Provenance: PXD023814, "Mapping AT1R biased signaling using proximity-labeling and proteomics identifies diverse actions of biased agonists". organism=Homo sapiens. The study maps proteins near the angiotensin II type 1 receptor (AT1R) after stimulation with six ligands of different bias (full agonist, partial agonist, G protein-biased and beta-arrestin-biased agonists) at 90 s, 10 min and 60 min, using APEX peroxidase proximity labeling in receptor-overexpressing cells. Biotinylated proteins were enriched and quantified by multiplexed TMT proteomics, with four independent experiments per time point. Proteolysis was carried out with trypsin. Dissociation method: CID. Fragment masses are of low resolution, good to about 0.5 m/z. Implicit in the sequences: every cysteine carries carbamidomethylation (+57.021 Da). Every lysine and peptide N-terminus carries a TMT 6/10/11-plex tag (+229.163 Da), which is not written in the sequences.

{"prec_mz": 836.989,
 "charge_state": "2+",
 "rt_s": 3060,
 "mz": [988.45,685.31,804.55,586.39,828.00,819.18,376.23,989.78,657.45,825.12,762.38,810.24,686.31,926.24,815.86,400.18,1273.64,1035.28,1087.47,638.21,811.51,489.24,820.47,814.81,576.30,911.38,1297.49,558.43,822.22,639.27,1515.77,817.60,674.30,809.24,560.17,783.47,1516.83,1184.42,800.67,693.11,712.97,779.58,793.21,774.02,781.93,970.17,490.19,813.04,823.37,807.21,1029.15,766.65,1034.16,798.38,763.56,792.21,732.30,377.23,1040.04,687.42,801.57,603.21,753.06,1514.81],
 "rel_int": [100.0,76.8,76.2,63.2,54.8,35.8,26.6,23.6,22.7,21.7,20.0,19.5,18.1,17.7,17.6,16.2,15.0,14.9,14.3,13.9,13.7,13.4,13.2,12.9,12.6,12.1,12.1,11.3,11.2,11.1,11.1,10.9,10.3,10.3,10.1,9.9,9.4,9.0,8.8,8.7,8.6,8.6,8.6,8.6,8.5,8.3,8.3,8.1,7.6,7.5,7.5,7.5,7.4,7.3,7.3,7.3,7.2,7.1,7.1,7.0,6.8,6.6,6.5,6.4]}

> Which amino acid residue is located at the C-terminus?
Lysine, i.e. K.

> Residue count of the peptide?
A total of 11 residues.

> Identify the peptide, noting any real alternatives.
GIWVPEGETVK (99%)

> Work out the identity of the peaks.
y1	376.23
y1 isotope	377.23
b2	400.18
y3	576.30
b3	586.39
b4	685.31
b4 isotope	686.31
y5	762.38
y5 isotope	763.56
parent-H2O++	828.00
b6	911.38
y7	988.45
y8	1087.47
y9	1273.64
b10	1297.49

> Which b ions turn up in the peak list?
b2, b3, b4, b6 and b10.

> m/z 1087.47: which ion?
The peak at m/z 1087.47 is y8: the last 8 residues (VPEGETVK), charge 1+.

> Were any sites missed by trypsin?
None.

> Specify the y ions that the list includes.
y1, y3, y5, y7, y8 and y9.